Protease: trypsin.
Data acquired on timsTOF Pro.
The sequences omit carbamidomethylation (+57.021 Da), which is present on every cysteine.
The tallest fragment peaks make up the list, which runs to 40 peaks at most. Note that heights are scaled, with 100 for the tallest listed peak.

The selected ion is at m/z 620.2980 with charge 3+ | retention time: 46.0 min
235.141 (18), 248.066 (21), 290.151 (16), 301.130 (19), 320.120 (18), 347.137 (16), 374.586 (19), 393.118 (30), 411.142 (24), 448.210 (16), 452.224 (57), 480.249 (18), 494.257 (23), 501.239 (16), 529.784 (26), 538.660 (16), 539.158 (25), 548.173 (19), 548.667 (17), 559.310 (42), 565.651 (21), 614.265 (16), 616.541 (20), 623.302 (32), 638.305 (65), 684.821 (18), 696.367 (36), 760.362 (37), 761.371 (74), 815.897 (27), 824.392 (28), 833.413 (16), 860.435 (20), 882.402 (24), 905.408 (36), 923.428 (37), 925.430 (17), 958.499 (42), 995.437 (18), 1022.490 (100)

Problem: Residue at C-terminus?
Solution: Lysine [K].

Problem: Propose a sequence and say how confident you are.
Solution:
#1 EVVYSCVVYHESM[+15.9949]IK (very strong, 99%)

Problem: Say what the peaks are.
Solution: int(SCV) (347.137) | y4 (494.257) | y5-CH4SO (559.310) | y5 (623.302) | y11²⁺ (684.821) | y6-CH4SO (696.367) | y6 (760.362) | y13²⁺ (815.897) | y7-H2O (905.408) | y7 (923.428) | y8-CH4SO (958.499) | y8 (1022.490)